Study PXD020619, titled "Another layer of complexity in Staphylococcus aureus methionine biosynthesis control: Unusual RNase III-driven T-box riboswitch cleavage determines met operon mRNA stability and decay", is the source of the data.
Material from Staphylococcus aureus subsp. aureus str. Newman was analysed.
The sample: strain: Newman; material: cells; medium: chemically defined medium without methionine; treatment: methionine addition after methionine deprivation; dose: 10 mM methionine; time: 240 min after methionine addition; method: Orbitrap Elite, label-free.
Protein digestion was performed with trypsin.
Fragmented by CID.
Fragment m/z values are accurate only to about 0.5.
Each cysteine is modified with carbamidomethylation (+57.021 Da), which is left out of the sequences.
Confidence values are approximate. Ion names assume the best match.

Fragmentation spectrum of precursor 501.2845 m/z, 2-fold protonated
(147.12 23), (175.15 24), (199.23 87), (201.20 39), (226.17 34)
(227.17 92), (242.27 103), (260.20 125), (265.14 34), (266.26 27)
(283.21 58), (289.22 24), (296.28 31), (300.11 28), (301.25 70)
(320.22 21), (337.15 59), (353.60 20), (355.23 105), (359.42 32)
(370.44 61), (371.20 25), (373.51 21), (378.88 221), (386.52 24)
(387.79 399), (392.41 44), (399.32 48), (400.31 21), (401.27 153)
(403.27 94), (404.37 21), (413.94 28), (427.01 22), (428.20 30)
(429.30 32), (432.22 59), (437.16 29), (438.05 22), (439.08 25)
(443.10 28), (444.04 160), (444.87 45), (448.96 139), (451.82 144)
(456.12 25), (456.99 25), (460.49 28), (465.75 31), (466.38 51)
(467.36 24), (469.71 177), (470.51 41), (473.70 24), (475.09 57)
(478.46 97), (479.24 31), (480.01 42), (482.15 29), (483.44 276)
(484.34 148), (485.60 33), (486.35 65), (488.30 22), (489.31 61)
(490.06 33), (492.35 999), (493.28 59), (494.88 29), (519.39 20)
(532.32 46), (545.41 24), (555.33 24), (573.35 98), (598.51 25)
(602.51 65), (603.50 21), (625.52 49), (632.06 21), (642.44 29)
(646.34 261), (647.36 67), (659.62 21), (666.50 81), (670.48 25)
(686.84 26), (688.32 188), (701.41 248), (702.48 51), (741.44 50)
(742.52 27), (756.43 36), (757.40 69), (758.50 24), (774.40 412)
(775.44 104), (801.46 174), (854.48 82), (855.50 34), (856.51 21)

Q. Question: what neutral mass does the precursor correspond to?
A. The calculation (m/z − 1.00728) × 2 returns 1000.554 Da.

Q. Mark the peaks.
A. 147.12 (y1 +K), 301.25 (y3 +PG), 486.35 (y5 +GK), 688.32 (y7 +DS), 801.46 (y8 +I), 451.82 (y9(2+) +T), 201.20 (b2 +VT), 701.41 (b7), 283.21 (y3-H2O), 296.28 (b3-H2O), 401.27 (a4 or y8(2+)), 573.35 (y6 or b6), 492.35 (p-H2O(2+)), 702.48 (b7 iso1)

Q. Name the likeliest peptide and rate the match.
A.
#1 VTIDSGKPGK, probability 99%

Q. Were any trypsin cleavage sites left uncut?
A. None were missed.

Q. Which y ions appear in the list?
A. y1, y3, y5, y7, y8 and y9.

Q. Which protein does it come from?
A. Peptidase M20 dimerisation domain-containing protein (NWMN_0047, A0A0H3K5J0), residues 65 to 74.